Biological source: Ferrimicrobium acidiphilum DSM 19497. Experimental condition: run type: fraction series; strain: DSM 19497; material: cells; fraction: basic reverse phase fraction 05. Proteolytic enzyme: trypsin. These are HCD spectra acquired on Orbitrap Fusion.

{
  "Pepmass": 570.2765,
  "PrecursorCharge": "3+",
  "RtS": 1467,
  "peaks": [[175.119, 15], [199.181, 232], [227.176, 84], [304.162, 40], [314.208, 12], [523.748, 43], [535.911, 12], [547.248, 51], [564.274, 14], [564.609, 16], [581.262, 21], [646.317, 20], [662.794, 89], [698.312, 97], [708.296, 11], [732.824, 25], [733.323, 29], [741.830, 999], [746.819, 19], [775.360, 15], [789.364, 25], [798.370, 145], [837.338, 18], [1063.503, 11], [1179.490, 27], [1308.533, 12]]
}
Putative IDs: {"LLSAYDRDEVGGEER": 0.99}
Modified residues: none
Theoretical neutral mass: 1707.8064 Da
Explained intensity: 95%
Bonds covered: 11 of 14
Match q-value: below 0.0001
Order not fixed by the main ion series: R7-D8, G11-E13
Matched peaks:
175.119	y1
199.181	a2
227.176	b2
304.162	y2
314.208	b3
523.748	y9 2+
547.248	y5
564.274	prec-H2O 3+
564.609	prec-H2O 3+ 13C
581.262	y10 2+
646.317	y6
662.794	y11 2+
698.312	y12 2+
732.824	y13-H2O 2+
733.323	y13-H2O 2+ 13C
741.830	y13 2+
775.360	y7
789.364	y14-H2O 2+
798.370	y14 2+
1063.503	b9